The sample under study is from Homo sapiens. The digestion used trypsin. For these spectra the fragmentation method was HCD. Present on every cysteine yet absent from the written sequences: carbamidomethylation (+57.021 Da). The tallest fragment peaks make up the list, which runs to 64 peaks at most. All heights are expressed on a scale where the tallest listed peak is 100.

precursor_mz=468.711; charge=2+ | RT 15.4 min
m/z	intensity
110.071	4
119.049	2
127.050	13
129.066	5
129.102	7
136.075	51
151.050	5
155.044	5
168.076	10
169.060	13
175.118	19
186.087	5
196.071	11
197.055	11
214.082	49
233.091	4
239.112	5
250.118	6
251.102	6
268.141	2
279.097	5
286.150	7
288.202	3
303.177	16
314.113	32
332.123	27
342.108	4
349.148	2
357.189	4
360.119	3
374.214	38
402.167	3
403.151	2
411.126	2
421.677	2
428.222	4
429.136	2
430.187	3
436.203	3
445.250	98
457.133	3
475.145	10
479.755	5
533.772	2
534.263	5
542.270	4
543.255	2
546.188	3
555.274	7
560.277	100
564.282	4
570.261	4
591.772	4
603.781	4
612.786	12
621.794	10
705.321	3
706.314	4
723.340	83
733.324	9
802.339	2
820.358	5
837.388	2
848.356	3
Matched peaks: 175.118 = y1 +R, 303.177 = y2 +Q, 374.214 = y3 +A, 445.250 = y4 +A, 560.277 = y5 +D, 723.340 = y6 +Y, 837.388 = y7 +N, 214.082 = b2 +[+42.0106]-GN, 286.150 = y2-NH3, 357.189 = y3-NH3, 428.222 = y4-NH3, 542.270 = y5-H2O, 543.255 = y5-NH3, 706.314 = y6-NH3, 820.358 = y7-NH3, 196.071 = b2-H2O, 197.055 = b2-NH3, 360.119 = b3-NH3, 475.145 = b4-NH3, 186.087 = a2, 349.148 = a3, 251.102 = YD-CO internal, 279.097 = YD internal, 136.075 = imm. Y
Proposed peptides:
  [+42.0106]-GNYDAAQR (99%)
Mods: acetylation on the N-terminus; Intensity explained: 69%; Cleavages seen: 7 of 7; From protein: Serum amyloid A-4 protein (SAA4, P35542); Measured neutral mass: 935.407 Da; Order not shown by the fragments: none